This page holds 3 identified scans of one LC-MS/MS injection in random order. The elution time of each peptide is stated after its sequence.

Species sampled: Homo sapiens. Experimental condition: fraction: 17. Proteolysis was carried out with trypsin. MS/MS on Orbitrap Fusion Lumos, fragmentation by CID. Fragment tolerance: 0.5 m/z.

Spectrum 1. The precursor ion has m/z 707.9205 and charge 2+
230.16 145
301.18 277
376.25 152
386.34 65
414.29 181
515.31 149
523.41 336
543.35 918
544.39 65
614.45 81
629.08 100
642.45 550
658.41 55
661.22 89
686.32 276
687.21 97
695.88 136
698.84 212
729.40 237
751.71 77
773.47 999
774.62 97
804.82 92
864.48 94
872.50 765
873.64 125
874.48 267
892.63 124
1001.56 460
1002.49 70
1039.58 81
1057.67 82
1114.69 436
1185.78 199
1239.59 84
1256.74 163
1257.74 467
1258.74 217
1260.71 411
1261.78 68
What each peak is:
y1	376.25
y2	523.41
y3	686.32
y4	773.47
y5	872.50
y6	1001.56
y7	1114.69
b1	301.18
b2	414.29
b3	543.35
b4	642.45
b5	729.40
b6	892.63
b7	1039.58
b6-H2O	874.48
a2	386.34
a3	515.31
a4	614.45
a6	864.48
precursor-H2O++	698.84
b3 isotope	544.39
y3 isotope	687.21
y4 isotope	774.62
y5 isotope	873.64
y6 isotope	1002.49
Putative peptide: [+229.1629]-ALEVSYFK[+229.1629], confident, 99%
Recorded at 91.4 min

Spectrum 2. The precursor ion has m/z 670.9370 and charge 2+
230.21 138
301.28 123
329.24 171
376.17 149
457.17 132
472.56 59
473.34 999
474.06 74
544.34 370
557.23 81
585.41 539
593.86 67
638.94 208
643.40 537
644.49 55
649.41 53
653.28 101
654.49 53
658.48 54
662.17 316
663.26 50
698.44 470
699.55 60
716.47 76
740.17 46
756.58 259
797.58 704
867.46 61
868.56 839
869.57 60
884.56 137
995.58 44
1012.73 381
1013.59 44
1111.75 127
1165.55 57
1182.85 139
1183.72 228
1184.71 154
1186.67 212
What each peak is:
y1	376.17
y2	473.34
y3	544.34
y4	643.40
y5	756.58
y6	884.56
y7	1012.73
b1	329.24
b2	457.17
b3	585.41
b4	698.44
b5	797.58
b6	868.56
y6-NH3	867.46
y7-NH3	995.58
a1	301.28
a3	557.23
precursor-H2O++	662.17
y4 isotope	644.49
b4 isotope	699.55
b6 isotope	869.57
y7 isotope	1013.59
Putative peptide: [+229.1629]-VQQIVAPK[+229.1629], confident, 99%
Recorded at 62.0 min

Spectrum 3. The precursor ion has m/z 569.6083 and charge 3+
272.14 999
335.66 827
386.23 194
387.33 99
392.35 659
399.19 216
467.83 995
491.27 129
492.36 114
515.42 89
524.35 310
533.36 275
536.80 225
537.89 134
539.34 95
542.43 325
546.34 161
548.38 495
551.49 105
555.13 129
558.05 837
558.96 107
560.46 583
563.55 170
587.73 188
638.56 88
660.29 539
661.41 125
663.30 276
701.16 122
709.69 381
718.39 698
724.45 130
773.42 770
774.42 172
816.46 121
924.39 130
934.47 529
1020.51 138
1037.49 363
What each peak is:
y2	272.14
y3	386.23
y4	533.36
y5++	335.66
y6++	392.35
y7	934.47
y7++	467.83
y8++	524.35
y10++	638.56
b3	546.34
b4	660.29
b5	773.42
b6	924.39
b7	1037.49
b8++	587.73
b10++	718.39
b7-NH3	1020.51
b5 isotope	774.42
Putative peptide: [+229.1629]-DSNNLC[+47.9847]LHFNPR, probable, 90%
Recorded at 67.1 min